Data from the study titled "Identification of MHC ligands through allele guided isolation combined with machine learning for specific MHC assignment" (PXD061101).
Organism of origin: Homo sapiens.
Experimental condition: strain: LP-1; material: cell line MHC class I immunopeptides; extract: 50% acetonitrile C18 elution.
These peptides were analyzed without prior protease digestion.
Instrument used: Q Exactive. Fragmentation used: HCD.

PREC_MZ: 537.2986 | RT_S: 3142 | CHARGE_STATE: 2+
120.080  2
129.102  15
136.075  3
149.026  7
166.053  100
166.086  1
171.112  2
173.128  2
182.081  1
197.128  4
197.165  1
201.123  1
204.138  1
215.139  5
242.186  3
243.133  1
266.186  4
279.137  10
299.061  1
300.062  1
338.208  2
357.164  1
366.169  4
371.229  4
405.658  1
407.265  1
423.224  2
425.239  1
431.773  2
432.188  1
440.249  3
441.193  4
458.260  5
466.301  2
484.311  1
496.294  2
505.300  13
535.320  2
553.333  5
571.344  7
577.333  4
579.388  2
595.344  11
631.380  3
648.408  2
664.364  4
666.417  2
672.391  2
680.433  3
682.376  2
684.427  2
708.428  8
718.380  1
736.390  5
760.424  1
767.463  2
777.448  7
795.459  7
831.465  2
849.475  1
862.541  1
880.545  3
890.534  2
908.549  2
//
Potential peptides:
- (pyro)-QLIKLTDIM(ox) (0.40)
- (pyro)-QLKILTDIM(ox) (0.35)
The peaks leave doubt about the order of one residue pair.
Neutral mass: 1072.583 Da
Labelled peaks (best match):
y1: 166.053
a2: 197.128
y2-CH4SO: 215.139
internal IK: 242.186
y2: 279.137
b3: 338.208
y7++: 425.239
internal KLTD: 458.260
b4: 466.301
prec-CH4SO++: 505.300
b5: 579.388
y6-CH4SO: 672.391
b6: 680.433
y6-H2O: 718.380
y6: 736.390
a7: 767.463
b7-H2O: 777.448
b7: 795.459
y7-H2O: 831.465
y7: 849.475
a8: 880.545
b8-H2O: 890.534
b8: 908.549